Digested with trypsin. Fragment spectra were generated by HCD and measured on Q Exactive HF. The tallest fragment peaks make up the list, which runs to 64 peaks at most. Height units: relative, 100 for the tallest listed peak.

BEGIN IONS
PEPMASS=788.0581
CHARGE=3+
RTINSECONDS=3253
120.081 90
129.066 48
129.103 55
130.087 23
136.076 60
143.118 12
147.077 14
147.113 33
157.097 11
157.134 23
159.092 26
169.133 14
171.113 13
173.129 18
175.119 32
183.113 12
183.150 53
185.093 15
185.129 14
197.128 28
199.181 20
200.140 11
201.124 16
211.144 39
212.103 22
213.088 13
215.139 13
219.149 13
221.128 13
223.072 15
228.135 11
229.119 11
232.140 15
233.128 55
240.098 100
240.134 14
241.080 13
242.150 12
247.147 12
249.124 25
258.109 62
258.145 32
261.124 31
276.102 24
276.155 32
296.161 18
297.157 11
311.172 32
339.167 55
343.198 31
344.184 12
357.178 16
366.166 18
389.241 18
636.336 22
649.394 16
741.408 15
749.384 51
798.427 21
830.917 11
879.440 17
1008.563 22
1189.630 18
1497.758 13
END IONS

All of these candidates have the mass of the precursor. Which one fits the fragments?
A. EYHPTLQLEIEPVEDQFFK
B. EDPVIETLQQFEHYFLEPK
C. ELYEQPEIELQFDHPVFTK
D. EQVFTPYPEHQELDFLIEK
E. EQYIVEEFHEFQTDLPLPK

(D)

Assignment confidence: 99%
Peak annotations: immonium F at 120.08; y1-H2O at 129.10; y1-NH3 at 130.09; immonium Y at 136.08; y1 at 147.11; int. QV-CO at 200.14; int. LD-CO at 201.12; int. VF-CO at 219.15; int. FT-CO at 221.13; int. QV at 228.14; int. LD at 229.12; int. PY-CO at 233.13; b2-H2O at 240.10; b2-NH3 at 241.08; int. VF at 247.15; int. FT at 249.12; b2 at 258.11; y2-H2O at 258.15; int. PY at 261.12; y2 at 276.16; b3-H2O at 339.17; b3 at 357.18; y3 at 389.24; y10^2+ at 636.34; y5 at 649.39; y12^2+ at 749.38; y13^2+ at 830.92; y14^2+ at 879.44; y12 at 1497.76